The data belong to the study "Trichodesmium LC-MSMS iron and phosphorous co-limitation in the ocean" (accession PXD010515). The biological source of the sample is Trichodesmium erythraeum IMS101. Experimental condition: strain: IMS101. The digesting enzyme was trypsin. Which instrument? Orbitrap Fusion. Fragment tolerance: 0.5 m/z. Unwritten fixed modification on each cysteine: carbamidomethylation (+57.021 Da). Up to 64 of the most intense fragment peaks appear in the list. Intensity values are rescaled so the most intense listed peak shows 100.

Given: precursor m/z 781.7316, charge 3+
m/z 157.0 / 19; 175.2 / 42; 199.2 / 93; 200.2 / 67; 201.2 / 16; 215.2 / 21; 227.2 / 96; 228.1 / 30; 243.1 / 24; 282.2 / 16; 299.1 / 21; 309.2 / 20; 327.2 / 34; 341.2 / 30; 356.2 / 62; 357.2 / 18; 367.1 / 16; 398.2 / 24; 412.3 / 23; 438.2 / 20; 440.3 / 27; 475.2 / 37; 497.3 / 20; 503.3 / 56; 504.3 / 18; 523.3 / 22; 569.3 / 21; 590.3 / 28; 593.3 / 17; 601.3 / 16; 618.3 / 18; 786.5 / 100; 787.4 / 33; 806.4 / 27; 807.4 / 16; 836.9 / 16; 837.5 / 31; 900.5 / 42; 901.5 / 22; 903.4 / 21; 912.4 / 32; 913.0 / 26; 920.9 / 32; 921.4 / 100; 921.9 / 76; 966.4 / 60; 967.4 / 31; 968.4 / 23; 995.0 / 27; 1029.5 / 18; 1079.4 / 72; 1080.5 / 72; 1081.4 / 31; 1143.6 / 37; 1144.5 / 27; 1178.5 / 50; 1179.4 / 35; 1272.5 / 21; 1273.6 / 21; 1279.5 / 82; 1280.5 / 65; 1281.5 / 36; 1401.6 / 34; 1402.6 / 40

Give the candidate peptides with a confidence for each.
ILEFPAGTIEENENPADTVKR
Estimated confidence: 99%

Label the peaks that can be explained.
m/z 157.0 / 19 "y1-18"; 175.2 / 42 "y1"; 199.2 / 93 "a2"; 200.2 / 67 "none"; 201.2 / 16 "none"; 215.2 / 21 "none"; 227.2 / 96 "b2"; 228.1 / 30 "none"; 243.1 / 24 "none"; 282.2 / 16 "none"; 299.1 / 21 "none"; 309.2 / 20 "none"; 327.2 / 34 "none"; 341.2 / 30 "none"; 356.2 / 62 "b3"; 357.2 / 18 "b3 iso1"; 367.1 / 16 "none"; 398.2 / 24 "none"; 412.3 / 23 "none"; 438.2 / 20 "none"; 440.3 / 27 "none"; 475.2 / 37 "none"; 497.3 / 20 "none"; 503.3 / 56 "y4 or b4"; 504.3 / 18 "none"; 523.3 / 22 "none"; 569.3 / 21 "none"; 590.3 / 28 "none"; 593.3 / 17 "none"; 601.3 / 16 "b11(2+) or y5-17"; 618.3 / 18 "y5"; 786.5 / 100 "y7"; 787.4 / 33 "y7 iso1"; 806.4 / 27 "none"; 807.4 / 16 "none"; 836.9 / 16 "y15(2+)"; 837.5 / 31 "none"; 900.5 / 42 "y8"; 901.5 / 22 "y8 iso1"; 903.4 / 21 "none"; 912.4 / 32 "none"; 913.0 / 26 "none"; 920.9 / 32 "y17(2+) or b17(2+)"; 921.4 / 100 "none"; 921.9 / 76 "none"; 966.4 / 60 "none"; 967.4 / 31 "none"; 968.4 / 23 "none"; 995.0 / 27 "y18(2+)"; 1029.5 / 18 "y9"; 1079.4 / 72 "none"; 1080.5 / 72 "none"; 1081.4 / 31 "none"; 1143.6 / 37 "y10"; 1144.5 / 27 "y10 iso1"; 1178.5 / 50 "none"; 1179.4 / 35 "none"; 1272.5 / 21 "y11"; 1273.6 / 21 "y11 iso1"; 1279.5 / 82 "none"; 1280.5 / 65 "none"; 1281.5 / 36 "none"; 1401.6 / 34 "y12"; 1402.6 / 40 "none"